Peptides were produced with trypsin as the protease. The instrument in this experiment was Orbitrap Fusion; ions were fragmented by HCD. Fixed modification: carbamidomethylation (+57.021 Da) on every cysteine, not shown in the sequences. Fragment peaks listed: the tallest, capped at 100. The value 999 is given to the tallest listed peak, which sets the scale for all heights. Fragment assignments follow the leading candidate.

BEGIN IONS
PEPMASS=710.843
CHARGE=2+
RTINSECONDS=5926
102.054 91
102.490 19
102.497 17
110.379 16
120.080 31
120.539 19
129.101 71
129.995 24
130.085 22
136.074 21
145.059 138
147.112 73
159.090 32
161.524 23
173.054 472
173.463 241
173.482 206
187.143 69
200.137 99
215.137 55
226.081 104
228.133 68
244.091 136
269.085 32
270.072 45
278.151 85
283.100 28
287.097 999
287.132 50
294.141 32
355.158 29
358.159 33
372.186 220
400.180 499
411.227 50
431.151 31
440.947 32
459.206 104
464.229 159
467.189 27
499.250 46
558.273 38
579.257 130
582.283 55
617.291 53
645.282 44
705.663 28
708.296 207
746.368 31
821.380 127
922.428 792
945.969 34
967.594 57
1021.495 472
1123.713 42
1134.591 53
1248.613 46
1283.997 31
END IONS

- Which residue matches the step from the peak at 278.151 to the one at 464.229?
  The spacing comes out at 186.078. That corresponds to tryptophan (W), residue mass 186.079.

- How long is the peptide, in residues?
  The peptide is 11 residues long.

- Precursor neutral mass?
  1419.671 Da, which is the difference m/z − 1.00728 multiplied by 2.

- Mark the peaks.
  287.097,b2
922.428,y7
400.180,b3
1021.495,y8
173.054,b1
372.186,a3
708.296,y5
464.229,y3
145.059,a1
579.257,y4
821.380,y6
459.206,int. TIED
200.137,int. NL-CO
102.054,E immonium
278.151,y2
147.112,y1
129.101,y1-H2O
187.143,int. TI-CO
228.133,int. NL
582.283,b5-H2O
215.137,int. TI
1248.613,y10
499.250,b4
270.072,b2-NH3
358.159,int. IED
159.090,W immonium
269.085,b2-H2O
431.151,int. EDW
130.085,y1-NH3

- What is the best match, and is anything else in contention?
  (carb)-ENLVTIEDWMK
Probability correct: 0.90

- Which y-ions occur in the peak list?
  y1, y2, y3, y4, y5, y6, y7, y8 and y10.

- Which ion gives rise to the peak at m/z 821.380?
  The signal at m/z 821.380 corresponds to y6, namely the last 6 residues (IEDWMK), charge 1+.

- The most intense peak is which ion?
  Peak m/z 287.097 -> b2: the first 2 residues (EN), charge 1+.